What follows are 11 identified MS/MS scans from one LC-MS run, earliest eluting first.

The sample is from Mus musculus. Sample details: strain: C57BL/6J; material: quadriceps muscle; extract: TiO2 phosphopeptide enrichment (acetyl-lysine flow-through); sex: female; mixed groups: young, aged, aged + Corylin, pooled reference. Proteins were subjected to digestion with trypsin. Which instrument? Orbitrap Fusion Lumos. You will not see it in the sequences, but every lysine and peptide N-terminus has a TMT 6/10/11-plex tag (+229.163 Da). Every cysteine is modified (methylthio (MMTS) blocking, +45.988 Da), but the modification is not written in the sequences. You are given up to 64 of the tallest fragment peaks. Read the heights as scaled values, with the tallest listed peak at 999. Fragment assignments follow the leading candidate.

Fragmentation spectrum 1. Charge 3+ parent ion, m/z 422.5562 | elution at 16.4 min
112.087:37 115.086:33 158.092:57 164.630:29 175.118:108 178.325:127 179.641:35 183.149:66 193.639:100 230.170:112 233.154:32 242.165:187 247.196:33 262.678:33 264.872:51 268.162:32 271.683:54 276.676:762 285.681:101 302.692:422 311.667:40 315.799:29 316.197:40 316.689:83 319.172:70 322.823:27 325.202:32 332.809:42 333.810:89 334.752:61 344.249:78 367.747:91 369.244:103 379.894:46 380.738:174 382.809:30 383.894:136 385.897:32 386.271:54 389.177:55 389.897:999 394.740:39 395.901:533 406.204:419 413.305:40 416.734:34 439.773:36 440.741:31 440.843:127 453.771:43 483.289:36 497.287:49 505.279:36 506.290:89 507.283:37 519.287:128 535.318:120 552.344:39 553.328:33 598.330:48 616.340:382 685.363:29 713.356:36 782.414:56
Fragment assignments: 389.897 [p-H3PO4+++] | 276.676 [b3-H3PO4++] | 406.204 [y4] | 616.340 [y6] | 242.165 [b2++] | 519.287 [y5] | 230.170 [tag ion] | 175.118 [y1] | 193.639 [b1++] | 319.172 [y3] | 158.092 [y1-NH3] | 782.414 [y8-H3PO4] | 389.177 [y4-NH3] | 386.271 [b1] | 497.287 [b8-H3PO4++] | 598.330 [y6-H2O] | 453.771 [b7-H3PO4++] | 552.344 [b3-H3PO4] | 112.087 [immonium R-NH3] | 325.202 [b4-H3PO4++] | 685.363 [y7-H3PO4]
Leading candidate: RPS(+79.97)PISGSR - 0.99
Theoretical neutral mass: 1264.6492 Da; Explained intensity: 53%; Taxon: Mus musculus; Observed mass: 1264.647 Da

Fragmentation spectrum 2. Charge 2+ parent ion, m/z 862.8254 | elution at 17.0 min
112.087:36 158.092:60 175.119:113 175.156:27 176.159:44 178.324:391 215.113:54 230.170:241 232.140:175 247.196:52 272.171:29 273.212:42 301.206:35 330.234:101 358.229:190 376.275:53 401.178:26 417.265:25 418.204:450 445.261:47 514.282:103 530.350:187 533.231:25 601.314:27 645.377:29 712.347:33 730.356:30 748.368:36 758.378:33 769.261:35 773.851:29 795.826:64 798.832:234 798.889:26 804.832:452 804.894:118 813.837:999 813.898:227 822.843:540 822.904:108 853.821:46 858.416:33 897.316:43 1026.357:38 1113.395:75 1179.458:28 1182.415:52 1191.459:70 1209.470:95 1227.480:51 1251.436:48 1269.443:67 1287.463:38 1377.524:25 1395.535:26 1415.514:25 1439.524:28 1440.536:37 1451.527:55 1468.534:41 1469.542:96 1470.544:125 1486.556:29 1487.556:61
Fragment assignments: 813.837 [p-H3PO4++] | 418.204 [y4] | 230.170 [tag ion] | 358.229 [b1] | 232.140 [y2] | 175.119 [y1] | 514.282 [b3-H3PO4] | 330.234 [a1] | 1209.470 [b9-H3PO4] | 1113.395 [y10] | 1269.443 [y12-H3PO4] | 158.092 [y1-NH3] | 215.113 [y2-NH3] | 1182.415 [y11-H3PO4] | 445.261 [b2] | 853.821 [p-H2O++] | 897.316 [y8] | 1026.357 [y9] | 112.087 [immonium R-NH3] | 769.261 [y7] | 858.416 [b6-H3PO4] | 730.356 [b5-H3PO4] | 601.314 [b4-H3PO4] | 1395.535 [b11-H3PO4] | 401.178 [y4-NH3] | 533.231 [y5] | 417.265 [a2]
Leading candidate: QSS(+79.97)SEQCSDGEGR - 0.95
Theoretical neutral mass: 1723.6382 Da; Explained intensity: 48%; Taxon: Mus musculus; Observed mass: 1723.636 Da

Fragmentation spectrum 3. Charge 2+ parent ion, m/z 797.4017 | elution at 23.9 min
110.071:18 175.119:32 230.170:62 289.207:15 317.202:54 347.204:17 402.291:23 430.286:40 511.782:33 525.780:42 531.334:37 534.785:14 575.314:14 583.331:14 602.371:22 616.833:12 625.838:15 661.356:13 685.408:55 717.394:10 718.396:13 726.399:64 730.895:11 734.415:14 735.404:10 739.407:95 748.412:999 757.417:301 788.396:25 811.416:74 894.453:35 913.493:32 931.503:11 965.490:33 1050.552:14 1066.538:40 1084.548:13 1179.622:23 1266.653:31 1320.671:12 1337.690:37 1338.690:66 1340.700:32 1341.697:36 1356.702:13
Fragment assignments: 748.412 [p-H3PO4++] | 811.416 [y8] | 230.170 [tag ion] | 685.408 [b5-H3PO4] | 317.202 [b1] | 525.780 [b9-H3PO4++] | 1066.538 [y11-H3PO4] | 430.286 [b2] | 531.334 [b3] | 894.453 [y9-H3PO4] | 965.490 [y10-H3PO4] | 175.119 [y1] | 913.493 [b8-H3PO4] | 788.396 [p-H2O++] | 402.291 [a2] | 1179.622 [y12-H3PO4] | 602.371 [b4] | 110.071 [immonium H] | 347.204 [y3] | 289.207 [a1] | 625.838 [b11-H3PO4++] | 575.314 [b10-H3PO4++] | 1050.552 [b9-H3PO4] | 583.331 [y5] | 661.356 [b12-H3PO4++]
Leading candidate: SLTAT(+79.97)GGNHVTAR - 0.99
Theoretical neutral mass: 1592.7875 Da; Explained intensity: 68%; Taxon: Mus musculus; Observed mass: 1592.789 Da

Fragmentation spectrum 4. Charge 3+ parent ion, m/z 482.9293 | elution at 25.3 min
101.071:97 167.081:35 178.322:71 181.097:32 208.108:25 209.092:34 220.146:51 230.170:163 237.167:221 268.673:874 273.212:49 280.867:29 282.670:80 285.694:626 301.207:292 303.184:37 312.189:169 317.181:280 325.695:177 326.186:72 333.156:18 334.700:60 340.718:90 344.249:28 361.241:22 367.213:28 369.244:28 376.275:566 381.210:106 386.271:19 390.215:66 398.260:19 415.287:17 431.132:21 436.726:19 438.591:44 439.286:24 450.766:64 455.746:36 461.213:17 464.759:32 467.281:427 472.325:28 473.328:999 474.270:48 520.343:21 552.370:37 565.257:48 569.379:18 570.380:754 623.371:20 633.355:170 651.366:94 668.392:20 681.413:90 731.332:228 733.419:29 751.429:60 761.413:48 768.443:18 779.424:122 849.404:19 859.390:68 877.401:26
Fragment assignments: 473.328 [y2] | 570.380 [y3] | 285.694 [y3++] | 376.275 [y1] | 467.281 [b3-H3PO4] | 301.207 [b1] | 731.332 [b5-H2O] | 237.167 [y2++] | 230.170 [tag ion] | 779.424 [b6-H3PO4] | 101.071 [immonium Q] | 651.366 [b5-H3PO4] | 681.413 [y4-NH3] | 859.390 [b6-H2O] | 273.212 [a1] | 565.257 [b3] | 552.370 [y3-H2O] | 877.401 [b6] | 849.404 [a6] | 398.260 [b2] | 768.443 [y5-NH3]
Leading candidate: APS(+79.97)PSQPPK - 0.99
Theoretical neutral mass: 1445.7685 Da; Explained intensity: 61%; Taxon: Mus musculus; Observed mass: 1445.766 Da

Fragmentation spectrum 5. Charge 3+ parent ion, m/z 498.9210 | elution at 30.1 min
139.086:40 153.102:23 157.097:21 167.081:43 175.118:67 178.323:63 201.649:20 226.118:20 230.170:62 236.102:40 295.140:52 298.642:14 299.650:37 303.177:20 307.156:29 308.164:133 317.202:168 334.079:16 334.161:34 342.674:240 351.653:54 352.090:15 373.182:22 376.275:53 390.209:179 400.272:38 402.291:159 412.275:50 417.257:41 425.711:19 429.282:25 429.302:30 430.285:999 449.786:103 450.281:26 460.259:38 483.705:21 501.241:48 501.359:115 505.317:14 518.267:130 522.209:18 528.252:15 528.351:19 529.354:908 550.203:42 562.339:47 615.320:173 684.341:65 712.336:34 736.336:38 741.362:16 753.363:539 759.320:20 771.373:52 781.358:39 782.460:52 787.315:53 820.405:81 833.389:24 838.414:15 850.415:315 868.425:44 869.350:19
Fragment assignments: 430.285 [b2] | 529.354 [b3] | 342.674 [y6-H3PO4++] | 390.209 [y3] | 615.320 [y5] | 317.202 [b1] | 402.291 [a2] | 308.164 [y5++] | 518.267 [y4] | 501.359 [a3] | 175.118 [y1] | 684.341 [y6-H3PO4] | 230.170 [tag ion] | 782.460 [b6-H3PO4] | 771.373 [y7-H3PO4] | 412.275 [b2-H2O] | 501.241 [y4-NH3] | 868.425 [y8-H3PO4] | 299.650 [y5-NH3++] | 373.182 [y3-NH3] | 483.705 [y8++] | 303.177 [y2] | 226.118 [PQ internal] | 869.350 [y7] | 334.079 [PSS(+79.97)-H2O internal] | 352.090 [PSS(+79.97) internal]
Leading candidate: SIVPSS(+79.97)PQSQR - 0.98
Theoretical neutral mass: 1493.7442 Da; Explained intensity: 64%; Taxon: Mus musculus; Observed mass: 1493.741 Da

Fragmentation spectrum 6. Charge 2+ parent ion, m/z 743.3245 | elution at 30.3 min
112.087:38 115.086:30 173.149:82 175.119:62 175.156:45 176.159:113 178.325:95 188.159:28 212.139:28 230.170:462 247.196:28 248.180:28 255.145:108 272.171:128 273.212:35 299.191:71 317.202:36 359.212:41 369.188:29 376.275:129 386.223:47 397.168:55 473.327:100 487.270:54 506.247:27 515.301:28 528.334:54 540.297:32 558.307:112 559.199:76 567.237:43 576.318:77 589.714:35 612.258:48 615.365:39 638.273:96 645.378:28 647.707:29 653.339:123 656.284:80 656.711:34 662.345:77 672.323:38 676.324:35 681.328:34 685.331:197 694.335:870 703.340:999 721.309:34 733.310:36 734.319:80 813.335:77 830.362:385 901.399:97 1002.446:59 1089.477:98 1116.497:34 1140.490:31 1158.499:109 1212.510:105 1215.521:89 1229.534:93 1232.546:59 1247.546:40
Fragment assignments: 694.335 [p-H3PO4++] | 230.170 [tag ion] | 830.362 [y7] | 272.171 [y2] | 558.307 [b4-H3PO4] | 255.145 [y2-NH3] | 1089.477 [y10] | 901.399 [y8] | 638.273 [b4-H2O] | 656.284 [b4] | 734.319 [p-H2O++] | 813.335 [y7-NH3] | 559.199 [PPTCN internal] | 175.119 [y1] | 1002.446 [y9] | 397.168 [b1] | 487.270 [b3-H3PO4] | 386.223 [b2-H3PO4] | 567.237 [b3-H2O] | 112.087 [immonium R-NH3] | 733.310 [y6] | 1116.497 [b9-H3PO4] | 369.188 [y3-NH3]
Leading candidate: S(+79.97)STAPPTCNPR - 0.98
Theoretical neutral mass: 1484.6356 Da; Explained intensity: 48%; Taxon: Mus musculus; Observed mass: 1484.634 Da

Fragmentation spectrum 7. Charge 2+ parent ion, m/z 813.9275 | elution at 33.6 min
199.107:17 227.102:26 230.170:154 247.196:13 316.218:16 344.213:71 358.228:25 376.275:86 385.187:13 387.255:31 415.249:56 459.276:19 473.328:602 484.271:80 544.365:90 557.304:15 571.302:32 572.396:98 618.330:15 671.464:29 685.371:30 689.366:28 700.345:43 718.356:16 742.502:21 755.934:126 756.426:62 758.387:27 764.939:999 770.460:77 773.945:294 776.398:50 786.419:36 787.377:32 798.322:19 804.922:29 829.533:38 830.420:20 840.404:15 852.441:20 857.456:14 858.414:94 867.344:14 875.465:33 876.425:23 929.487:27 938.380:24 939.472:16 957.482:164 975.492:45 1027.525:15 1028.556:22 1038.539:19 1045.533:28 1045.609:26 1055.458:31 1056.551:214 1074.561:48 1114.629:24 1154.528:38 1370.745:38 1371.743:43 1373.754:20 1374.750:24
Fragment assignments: 764.939 [p-H3PO4++] | 473.328 [y2] | 1056.551 [b9-H3PO4] | 957.482 [b8-H3PO4] | 230.170 [tag ion] | 572.396 [y3] | 858.414 [b7-H3PO4] | 376.275 [y1] | 484.271 [b3-H3PO4] | 344.213 [b1] | 415.249 [b2] | 700.345 [b5-H3PO4] | 829.533 [y6] | 1154.528 [b9] | 571.302 [b4-H3PO4] | 787.377 [b6-H3PO4] | 387.255 [a2] | 1055.458 [b8] | 671.464 [y4] | 804.922 [p-H2O++] | 1045.609 [y8] | 938.380 [b7-H2O] | 1114.629 [y9-H3PO4] | 742.502 [y5] | 798.322 [b5] | 316.218 [a1] | 867.344 [b6-H2O]
Leading candidate: NAS(+79.97)SESAVVPK - 0.98
Theoretical neutral mass: 1625.8431 Da; Explained intensity: 68%; Taxon: Mus musculus; Observed mass: 1625.840 Da

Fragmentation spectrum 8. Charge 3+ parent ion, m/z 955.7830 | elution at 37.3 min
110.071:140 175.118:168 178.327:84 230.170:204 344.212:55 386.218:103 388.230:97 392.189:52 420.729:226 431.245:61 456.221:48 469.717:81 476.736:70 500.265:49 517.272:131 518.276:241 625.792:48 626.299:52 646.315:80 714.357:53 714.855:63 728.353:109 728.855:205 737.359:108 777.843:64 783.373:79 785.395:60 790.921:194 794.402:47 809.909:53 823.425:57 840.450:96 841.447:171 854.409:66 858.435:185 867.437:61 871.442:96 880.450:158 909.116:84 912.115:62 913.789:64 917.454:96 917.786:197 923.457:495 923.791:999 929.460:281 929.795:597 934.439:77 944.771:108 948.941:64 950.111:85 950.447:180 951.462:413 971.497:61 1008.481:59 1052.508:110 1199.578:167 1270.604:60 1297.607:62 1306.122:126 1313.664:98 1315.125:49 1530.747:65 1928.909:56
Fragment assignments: 951.462 [y8] | 518.276 [b3] | 420.729 [b6-H3PO4++] | 230.170 [tag ion] | 858.435 [b14-H3PO4++] | 950.447 [p-NH3+++ iso1] | 175.118 [y1] | 1199.578 [y10] | 110.071 [immonium H] | 517.272 [y4] | 1052.508 [y9] | 728.353 [b12-H3PO4++] | 386.218 [b5++] | 388.230 [y3] | 840.450 [b6-H3PO4] | 950.111 [p-NH3+++] | 469.717 [b6++] | 646.315 [y5] | 783.373 [y6] | 934.439 [y8-NH3] | 854.409 [y7] | 948.941 [b15-H2O++] | 431.245 [b2] | 344.212 [b1] | 626.299 [b9++ iso1] | 392.189 [y6++] | 500.265 [b3-H2O] | 625.792 [b9++]
Leading candidate: NSSPRS(+79.97)PTNSSEIFTPAHEENVR - 0.98
Theoretical neutral mass: 2864.3293 Da; Explained intensity: 40%; Taxon: Mus musculus; Observed mass: 2864.327 Da

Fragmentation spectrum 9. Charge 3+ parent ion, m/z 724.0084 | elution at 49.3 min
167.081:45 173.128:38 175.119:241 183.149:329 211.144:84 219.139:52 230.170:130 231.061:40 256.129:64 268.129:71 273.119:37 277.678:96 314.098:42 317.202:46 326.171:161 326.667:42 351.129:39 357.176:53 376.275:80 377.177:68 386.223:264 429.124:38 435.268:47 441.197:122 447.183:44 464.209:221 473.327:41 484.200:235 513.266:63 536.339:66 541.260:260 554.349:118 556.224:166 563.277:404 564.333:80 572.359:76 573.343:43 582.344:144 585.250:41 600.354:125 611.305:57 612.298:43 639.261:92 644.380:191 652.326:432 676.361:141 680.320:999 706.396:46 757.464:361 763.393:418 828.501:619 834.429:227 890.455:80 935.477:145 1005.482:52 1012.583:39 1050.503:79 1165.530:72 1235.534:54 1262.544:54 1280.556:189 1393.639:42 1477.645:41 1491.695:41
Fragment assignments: 680.320 [b4] | 652.326 [a4] | 763.393 [y7] | 563.277 [y5] | 183.149 [PI-CO internal] | 386.223 [b2-H3PO4] | 175.119 [y1] | 484.200 [b2] | 834.429 [y8] | 464.209 [y4] | 1280.556 [y12] | 556.224 [PIDDD internal] | 326.171 [PID internal] | 935.477 [y9] | 582.344 [b4-H3PO4] | 676.361 [y6] | 230.170 [tag ion] | 441.197 [PIDD internal] | 211.144 [PI internal] | 890.455 [b6] | 1050.503 [y10] | 1165.530 [y11] | 377.177 [y3] | 1235.534 [b9] | 1262.544 [y12-H2O] | 1005.482 [b7] | 317.202 [b1] | 447.183 [y4-NH3] | 1393.639 [y13] | 231.061 [DD internal] | 273.119 [y2-NH3]
Leading candidate: SS(+79.97)PVPIDDDTASIVSSDR - 0.99
Theoretical neutral mass: 2169.0041 Da; Explained intensity: 64%; Taxon: Mus musculus; Observed mass: 2169.003 Da

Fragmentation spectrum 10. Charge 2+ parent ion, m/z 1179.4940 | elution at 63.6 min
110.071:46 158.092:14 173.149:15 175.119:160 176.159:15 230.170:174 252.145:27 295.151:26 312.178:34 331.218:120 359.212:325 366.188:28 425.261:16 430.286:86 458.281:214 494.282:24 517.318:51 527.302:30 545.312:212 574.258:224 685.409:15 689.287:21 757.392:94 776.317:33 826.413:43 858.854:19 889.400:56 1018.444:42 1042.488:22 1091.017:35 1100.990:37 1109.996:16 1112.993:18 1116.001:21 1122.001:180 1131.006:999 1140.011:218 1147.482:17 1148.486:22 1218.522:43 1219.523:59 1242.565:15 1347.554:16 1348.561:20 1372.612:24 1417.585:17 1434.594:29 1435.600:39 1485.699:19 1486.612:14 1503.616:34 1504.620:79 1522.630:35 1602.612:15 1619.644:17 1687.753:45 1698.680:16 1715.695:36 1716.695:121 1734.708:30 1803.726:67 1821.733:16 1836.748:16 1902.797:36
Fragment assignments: 359.212 [b1] | 574.258 [y4] | 458.281 [b2] | 545.312 [b3] | 230.170 [tag ion] | 175.119 [y1] | 331.218 [a1] | 757.392 [b5] | 430.286 [a2] | 1219.523 [y10 iso1] | 889.400 [y7] | 517.318 [a3] | 110.071 [immonium H] | 1218.522 [y10] | 826.413 [b6-H3PO4] | 1018.444 [y8] | 1435.600 [y12 iso1] | 1715.695 [y15-H3PO4] | 312.178 [y2] | 1503.616 [y13-H3PO4] | 776.317 [y6] | 527.302 [b3-H2O] | 1434.594 [y12] | 295.151 [y2-NH3] | 1148.486 [y9 iso1] | 1042.488 [b8-H3PO4] | 689.287 [y5] | 1348.561 [y11 iso1] | 1147.482 [y9] | 1347.554 [y11] | 425.261 [y3] | 1242.565 [b10-H3PO4] | 158.092 [y1-NH3]
Leading candidate: EVSPDS(+79.97)SEAEELSDCLHR - 0.98
Theoretical neutral mass: 2356.9755 Da; Explained intensity: 52%; Taxon: Mus musculus; Observed mass: 2356.973 Da

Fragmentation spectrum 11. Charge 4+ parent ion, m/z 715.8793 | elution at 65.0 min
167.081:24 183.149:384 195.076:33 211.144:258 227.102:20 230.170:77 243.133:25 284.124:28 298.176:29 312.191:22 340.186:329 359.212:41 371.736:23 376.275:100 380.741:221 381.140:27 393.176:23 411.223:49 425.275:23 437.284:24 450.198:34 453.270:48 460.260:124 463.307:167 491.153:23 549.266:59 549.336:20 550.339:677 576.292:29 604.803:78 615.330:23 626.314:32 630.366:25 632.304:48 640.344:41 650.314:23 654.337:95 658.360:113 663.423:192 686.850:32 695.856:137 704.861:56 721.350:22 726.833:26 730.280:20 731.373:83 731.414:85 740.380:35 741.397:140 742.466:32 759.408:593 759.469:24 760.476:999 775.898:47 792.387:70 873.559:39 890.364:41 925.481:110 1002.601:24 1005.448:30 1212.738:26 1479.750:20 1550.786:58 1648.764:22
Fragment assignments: 760.476 [y5] | 550.339 [y3] | 759.408 [b5] | 183.149 [PL-CO internal] | 340.186 [PLE internal] | 211.144 [PL internal] | 380.741 [y5++] | 663.423 [y4] | 463.307 [y2] | 741.397 [b5-H2O] | 460.260 [b2] | 658.360 [b4] | 925.481 [b7-H3PO4] | 376.275 [y1] | 731.414 [a5] | 230.170 [tag ion] | 1550.786 [b14-H3PO4] | 411.223 [APLE internal] | 453.270 [PLEI internal] | 640.344 [b4-H2O] | 359.212 [b1] | 873.559 [y6] | 742.466 [y5-H2O] | 1005.448 [b7-H2O] | 298.176 [PIS internal] | 284.124 [PEG internal] | 1212.738 [y9] | 630.366 [a4] | 243.133 [LE internal] | 437.284 [y6++] | 1002.601 [y7] | 491.153 [PS(+79.97)PE internal] | 371.736 [y5-H2O++] | 1648.764 [b14] | 1479.750 [b13-H3PO4] | 227.102 [PE internal] | 549.336 [y8-H2O++]
Leading candidate: ETPTTPS(+79.97)PEGVTAAPLEIPISSK - 0.98
Theoretical neutral mass: 2859.4924 Da; Explained intensity: 82%; Taxon: Mus musculus; Observed mass: 2859.488 Da